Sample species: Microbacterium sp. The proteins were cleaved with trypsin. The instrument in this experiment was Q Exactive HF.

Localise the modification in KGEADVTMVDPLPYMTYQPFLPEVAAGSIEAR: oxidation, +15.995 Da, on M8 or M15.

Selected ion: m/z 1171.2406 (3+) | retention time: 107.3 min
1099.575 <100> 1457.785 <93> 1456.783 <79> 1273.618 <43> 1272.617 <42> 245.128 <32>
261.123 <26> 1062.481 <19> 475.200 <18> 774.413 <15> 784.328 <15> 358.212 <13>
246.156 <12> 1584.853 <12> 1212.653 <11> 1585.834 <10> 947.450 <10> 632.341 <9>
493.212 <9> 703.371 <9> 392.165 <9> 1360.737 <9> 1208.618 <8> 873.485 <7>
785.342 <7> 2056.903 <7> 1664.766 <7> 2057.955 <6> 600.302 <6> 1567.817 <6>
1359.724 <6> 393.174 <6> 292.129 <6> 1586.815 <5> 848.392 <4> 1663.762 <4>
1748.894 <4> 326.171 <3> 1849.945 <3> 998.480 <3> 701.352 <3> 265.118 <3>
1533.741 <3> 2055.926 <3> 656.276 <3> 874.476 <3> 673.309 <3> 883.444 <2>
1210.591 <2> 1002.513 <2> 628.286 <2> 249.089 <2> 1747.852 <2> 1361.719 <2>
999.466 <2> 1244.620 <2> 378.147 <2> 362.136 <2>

With the modification on M8 there is a fit to b9 at 947.450, b10 at 1062.481 and b12 at 1272.617; with it on M15 there is not. It sits on M8: KGEADVTM(ox)VDPLPYMTYQPFLPEVAAGSIEAR.

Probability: 99%
Fragment ions: {"y11": 1099.58, "y14 isotope": 1457.79, "y14": 1456.78, "b12 isotope": 1273.62, "b12": 1272.62, "internal PF": 245.13, "internal PY": 261.12, "b10": 1062.48, "y8": 774.41, "internal PFL": 358.21, "y2": 246.16, "y15": 1584.85, "y12": 1212.65, "b9": 947.45, "y6": 632.34, "internal PYMT": 493.21, "y7": 703.37, "internal PYM": 392.17, "y13 isotope": 1360.74, "b12-CH4SO": 1208.62, "y9": 873.49, "b15 isotope": 1664.77, "b6": 600.30, "y15-NH3": 1567.82, "y13": 1359.72, "internal YQ": 292.13, "b8": 848.39, "b15": 1663.76, "internal DPL": 326.17, "b10-CH4SO": 998.48, "b7": 701.35, "internal TY": 265.12, "b18": 2055.93, "internal PYMTY": 656.28, "y10": 1002.51, "b12-NH3++": 628.29, "internal TM(ox)": 249.09, "a12": 1244.62, "internal M(ox)VD": 362.14}